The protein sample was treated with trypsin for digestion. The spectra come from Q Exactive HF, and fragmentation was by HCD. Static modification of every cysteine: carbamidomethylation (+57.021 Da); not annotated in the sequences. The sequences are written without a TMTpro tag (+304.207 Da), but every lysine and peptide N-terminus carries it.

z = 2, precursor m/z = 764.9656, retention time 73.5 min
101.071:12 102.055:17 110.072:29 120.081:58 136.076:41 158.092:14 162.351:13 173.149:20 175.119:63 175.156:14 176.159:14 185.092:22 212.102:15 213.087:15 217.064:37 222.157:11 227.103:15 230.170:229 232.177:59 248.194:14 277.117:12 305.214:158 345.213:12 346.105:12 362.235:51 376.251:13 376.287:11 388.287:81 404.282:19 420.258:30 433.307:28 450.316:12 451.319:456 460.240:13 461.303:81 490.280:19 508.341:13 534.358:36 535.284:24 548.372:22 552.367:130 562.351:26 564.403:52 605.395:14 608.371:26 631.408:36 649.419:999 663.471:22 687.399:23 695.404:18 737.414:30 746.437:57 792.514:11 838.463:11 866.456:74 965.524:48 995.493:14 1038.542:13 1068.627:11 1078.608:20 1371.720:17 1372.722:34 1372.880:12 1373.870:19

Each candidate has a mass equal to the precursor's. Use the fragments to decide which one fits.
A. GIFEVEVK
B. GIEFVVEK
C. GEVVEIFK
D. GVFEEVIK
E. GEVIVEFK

Choice D (GVFEEVIK).

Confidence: high, 99%
Ion assignments: 102.06 immonium E, 120.08 immonium F, 305.21 tag ion, 362.24 b1, 433.31 a2, 451.32 y1, 461.30 b2, 564.40 y2, 608.37 b3, 663.47 y3, 737.41 b4, 792.51 y4, 838.46 a5, 866.46 b5, 965.52 b6, 1068.63 y6, 1078.61 b7